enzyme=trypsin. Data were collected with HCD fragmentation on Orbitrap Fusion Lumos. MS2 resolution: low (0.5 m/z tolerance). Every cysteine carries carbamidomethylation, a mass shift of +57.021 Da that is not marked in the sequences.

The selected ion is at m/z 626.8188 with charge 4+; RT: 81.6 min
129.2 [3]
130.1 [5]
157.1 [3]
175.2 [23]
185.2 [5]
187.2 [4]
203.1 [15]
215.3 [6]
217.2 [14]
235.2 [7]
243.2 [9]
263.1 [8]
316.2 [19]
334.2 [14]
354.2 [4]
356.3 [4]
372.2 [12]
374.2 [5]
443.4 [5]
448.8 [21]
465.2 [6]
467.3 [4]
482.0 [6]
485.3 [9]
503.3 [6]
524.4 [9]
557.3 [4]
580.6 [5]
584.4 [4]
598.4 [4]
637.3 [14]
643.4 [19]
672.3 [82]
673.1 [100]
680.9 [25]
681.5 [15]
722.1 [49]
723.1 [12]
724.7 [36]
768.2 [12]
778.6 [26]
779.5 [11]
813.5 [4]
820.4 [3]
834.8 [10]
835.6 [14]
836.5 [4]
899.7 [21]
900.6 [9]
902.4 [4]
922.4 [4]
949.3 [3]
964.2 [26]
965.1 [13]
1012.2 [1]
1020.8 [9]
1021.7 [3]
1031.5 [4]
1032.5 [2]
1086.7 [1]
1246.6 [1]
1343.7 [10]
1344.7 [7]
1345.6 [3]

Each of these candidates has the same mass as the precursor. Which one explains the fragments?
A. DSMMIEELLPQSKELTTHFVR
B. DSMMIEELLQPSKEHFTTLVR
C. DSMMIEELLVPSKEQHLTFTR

Candidate C, DSMMIEELLVPSKEQHLTFTR. Matched b and y fragment ions: 22 for A, 19 for B and 29 for C.

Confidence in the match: near certain
What each peak is: 157.1 y1-H2O, 175.2 y1, 203.1 b2, 316.2 b3-H2O, 334.2 b3, 354.2 b6++, 448.8 y11+++, 465.2 b4, 524.4 y4, 580.6 y9++, 637.3 y5, 643.4 y16+++, 672.3 y11++, 680.9 y17+++, 722.1 y12++, 724.7 y18+++, 768.2 y19+++, 778.6 y13++, 834.8 y14++, 899.7 y15++, 902.4 y7, 949.3 b8, 964.2 y16++, 1020.8 y17++, 1031.5 y8, 1246.6 y10, 1343.7 y11, 1344.7 y11 13C